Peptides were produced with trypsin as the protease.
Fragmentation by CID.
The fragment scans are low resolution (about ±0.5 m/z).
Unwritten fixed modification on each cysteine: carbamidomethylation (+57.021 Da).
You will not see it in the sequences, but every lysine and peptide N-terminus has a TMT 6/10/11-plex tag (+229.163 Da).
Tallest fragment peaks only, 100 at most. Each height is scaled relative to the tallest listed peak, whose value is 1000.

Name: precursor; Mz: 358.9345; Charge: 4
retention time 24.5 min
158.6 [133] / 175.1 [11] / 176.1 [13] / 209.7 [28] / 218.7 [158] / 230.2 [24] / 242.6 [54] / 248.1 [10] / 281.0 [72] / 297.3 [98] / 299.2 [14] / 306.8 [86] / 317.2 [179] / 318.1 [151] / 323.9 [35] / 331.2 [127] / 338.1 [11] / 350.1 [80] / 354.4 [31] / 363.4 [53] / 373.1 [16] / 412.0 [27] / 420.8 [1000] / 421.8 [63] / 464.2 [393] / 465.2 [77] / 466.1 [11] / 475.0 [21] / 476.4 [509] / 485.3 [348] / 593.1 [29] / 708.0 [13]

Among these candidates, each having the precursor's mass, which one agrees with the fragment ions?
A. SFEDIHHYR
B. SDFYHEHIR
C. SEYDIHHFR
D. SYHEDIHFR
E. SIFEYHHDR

Choice A (SFEDIHHYR). For the b and y ions, the match counts are 16 for A, 3 for B, 4 for C, 5 for D and 4 for E.

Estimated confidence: high, 99%
Ion assignments: y5 3+ at 242.6; y6 3+ at 281.0; b3 2+ at 297.3; y4 2+ at 306.8; b1 at 317.2; y7 3+ at 323.9; y5 2+ at 363.4; y6 2+ at 420.8; b2 at 464.2; b2 isotope at 465.2; y3 at 475.0; y7-H2O 2+ at 476.4; y7 2+ at 485.3; b3 at 593.1